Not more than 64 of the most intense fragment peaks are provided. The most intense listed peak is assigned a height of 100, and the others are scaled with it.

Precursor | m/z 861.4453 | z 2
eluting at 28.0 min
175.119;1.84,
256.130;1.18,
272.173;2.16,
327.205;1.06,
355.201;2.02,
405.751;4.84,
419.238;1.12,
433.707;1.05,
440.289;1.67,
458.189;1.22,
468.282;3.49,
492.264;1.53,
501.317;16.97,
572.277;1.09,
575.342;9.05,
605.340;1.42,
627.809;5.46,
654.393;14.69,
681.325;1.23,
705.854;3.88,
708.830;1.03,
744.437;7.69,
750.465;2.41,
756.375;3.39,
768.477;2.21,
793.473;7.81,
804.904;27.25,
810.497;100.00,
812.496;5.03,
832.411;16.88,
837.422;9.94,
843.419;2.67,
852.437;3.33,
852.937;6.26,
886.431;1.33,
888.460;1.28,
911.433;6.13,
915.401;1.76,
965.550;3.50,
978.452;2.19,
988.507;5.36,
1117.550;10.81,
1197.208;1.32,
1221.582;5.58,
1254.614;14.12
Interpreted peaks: y_1 +R = 175.119, y_2 +P = 272.173, y_4 +TK = 501.317, y_6 +KD = 744.437, y_8 +ED = 988.507, y_9 +E = 1117.550, y_10 +H = 1254.614, y_10++ = 627.809, y_12++ +GV = 705.854, y_13++ +T = 756.375, y_14++ +P = 804.904, b_5 = 468.282, b_6 +H = 605.340, b_9 +EED = 978.452, b_11 +KD = 1221.582, a_5 = 440.289, prec-H2O++ = 852.437, prec-NH3++ = 852.937, internal PTG = 256.130, internal TKP = 327.205, internal PTGV = 355.201
Peptide matches:
1. IPTGVHEEDKDTKPR (99%)
Explained intensity: 39% | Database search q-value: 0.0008 | Protein match: FAM10 family protein At4g22670 (At4g22670, Q93YR3) | Protein positions: 42-56 | Organism: Arabidopsis thaliana

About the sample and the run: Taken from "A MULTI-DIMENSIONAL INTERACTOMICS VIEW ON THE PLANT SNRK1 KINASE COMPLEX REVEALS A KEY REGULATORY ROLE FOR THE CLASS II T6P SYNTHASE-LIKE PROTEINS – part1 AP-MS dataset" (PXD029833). Sample from Arabidopsis thaliana. The protein sample was treated with trypsin for digestion.